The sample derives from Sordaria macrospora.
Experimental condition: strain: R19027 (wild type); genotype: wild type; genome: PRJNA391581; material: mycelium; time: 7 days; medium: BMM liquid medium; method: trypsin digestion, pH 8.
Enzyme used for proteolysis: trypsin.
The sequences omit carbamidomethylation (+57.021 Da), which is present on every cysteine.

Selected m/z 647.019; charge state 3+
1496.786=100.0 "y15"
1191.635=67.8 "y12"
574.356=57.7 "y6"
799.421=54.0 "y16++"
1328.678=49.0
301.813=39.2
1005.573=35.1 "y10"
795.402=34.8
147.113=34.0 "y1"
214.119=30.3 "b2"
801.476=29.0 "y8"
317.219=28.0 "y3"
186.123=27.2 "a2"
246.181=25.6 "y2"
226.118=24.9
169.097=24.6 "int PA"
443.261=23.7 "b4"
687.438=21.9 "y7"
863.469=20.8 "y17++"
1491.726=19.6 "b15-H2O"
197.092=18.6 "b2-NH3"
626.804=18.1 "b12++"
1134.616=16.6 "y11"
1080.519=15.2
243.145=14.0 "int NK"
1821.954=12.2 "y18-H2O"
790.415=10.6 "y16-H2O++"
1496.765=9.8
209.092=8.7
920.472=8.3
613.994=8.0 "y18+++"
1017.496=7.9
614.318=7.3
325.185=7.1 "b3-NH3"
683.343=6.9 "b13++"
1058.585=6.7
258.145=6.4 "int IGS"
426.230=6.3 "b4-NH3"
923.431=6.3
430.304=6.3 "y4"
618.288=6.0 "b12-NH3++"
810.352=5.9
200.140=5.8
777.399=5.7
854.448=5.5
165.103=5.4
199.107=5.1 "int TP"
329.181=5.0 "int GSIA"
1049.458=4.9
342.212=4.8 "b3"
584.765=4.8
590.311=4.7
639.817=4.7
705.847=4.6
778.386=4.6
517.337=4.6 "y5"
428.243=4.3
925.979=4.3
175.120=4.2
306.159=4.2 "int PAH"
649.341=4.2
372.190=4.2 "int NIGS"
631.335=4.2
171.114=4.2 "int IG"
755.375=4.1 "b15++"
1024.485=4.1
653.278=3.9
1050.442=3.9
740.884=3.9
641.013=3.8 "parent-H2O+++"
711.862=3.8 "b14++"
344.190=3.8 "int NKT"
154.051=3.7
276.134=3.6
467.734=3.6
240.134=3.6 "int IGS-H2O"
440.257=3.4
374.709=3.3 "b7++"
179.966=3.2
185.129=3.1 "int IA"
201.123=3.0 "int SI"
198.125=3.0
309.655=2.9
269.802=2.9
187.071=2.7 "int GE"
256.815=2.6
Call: VNKTPAHGEGFNIGSIAVK
Chance of being right: 99%
Modifications: none; Chemical formula: C86H139N25O26; Matched intensity: 70%; Bond coverage: 15 of 18; Protein: hydroxyacylglutathione hydrolase (SMACR_02597, A0A8S9A722); Residues: 118-136; Precursor neutral mass: 1938.035 Da; Order not shown by the fragments: P5-H7, G10-F11